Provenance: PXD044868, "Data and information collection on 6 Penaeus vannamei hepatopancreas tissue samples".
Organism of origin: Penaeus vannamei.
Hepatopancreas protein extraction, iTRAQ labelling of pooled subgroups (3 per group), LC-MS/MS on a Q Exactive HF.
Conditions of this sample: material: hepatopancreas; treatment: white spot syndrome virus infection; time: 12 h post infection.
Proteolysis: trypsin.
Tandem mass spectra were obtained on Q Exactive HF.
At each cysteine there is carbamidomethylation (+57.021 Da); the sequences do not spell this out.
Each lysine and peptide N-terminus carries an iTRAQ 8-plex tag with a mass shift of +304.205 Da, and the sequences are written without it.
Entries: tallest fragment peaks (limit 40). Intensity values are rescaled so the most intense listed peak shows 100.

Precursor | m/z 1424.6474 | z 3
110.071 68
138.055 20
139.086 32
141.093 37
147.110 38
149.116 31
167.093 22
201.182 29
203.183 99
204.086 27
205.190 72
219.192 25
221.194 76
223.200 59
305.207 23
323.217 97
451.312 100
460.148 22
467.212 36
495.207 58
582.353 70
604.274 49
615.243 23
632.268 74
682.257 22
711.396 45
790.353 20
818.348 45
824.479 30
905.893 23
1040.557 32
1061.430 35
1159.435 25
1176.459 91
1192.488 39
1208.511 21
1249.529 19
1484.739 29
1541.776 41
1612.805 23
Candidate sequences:
1. NWGHHWNEN[Deamidated]GASDNPCSDIYAGPEAFSEIEMK	0.60
2. NWGHHWN[Deamidated]ENGASDNPCSDIYAGPEAFSEIEMK	0.15
3. N[Deamidated]WGHHWNENGASDNPCSDIYAGPEAFSEIEMK	0.05
4. other	0.20
The peaks do not settle the modification site.
Observed mass: 4270.920 Da
Marked peaks, taking the likeliest candidate: {"y1+": 451.312, "y2+": 582.353, "imm H": 110.071, "y3+": 711.396, "y11+": 1541.776, "b18++": 1192.488, "y6+": 1040.557, "y4+": 824.479, "y10+": 1484.739, "y12+": 1612.805, "b13++": 905.893, "int. PCSD": 460.148}